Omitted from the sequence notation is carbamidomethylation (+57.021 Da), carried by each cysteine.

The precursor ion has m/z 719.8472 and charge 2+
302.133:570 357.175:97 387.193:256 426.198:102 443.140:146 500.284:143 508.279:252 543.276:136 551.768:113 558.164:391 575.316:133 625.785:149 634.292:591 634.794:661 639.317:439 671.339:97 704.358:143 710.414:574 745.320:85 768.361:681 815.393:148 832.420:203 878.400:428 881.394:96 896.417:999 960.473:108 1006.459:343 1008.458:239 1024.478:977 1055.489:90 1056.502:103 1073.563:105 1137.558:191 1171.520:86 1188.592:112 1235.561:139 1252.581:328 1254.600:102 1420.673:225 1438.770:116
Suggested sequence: SVDLQQEMM(ox)TLK
Certainty: 95%
Mods: oxidation on M9 | Calculated mass: 1437.6844 Da | Precursor error: -3.1 ppm | Cleavages seen: 7 of 11 | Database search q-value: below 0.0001 | From protein: Complement C4B (Chido/Rodgers blood group) (c4b, A0A8D0CMF4) | Location: 657-668
Identified fragments: b3 302.133, DLQ internal 357.175, y4 508.279, b5 543.276, y5-64 575.316, y5 639.317, b6 671.339, y6-64 704.358, y6 768.361, y7-64 832.420, y7-18 878.400, y7 896.417, y8-64 960.473, y8-18 1006.459, y8 1024.478, y9-64 1073.563, y9 1137.558, y10-64 1188.592, y10-17 1235.561, y10 1252.581

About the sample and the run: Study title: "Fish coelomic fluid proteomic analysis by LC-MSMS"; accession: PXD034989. Protein cleavage by trypsin. MS instrument: timsTOF Pro.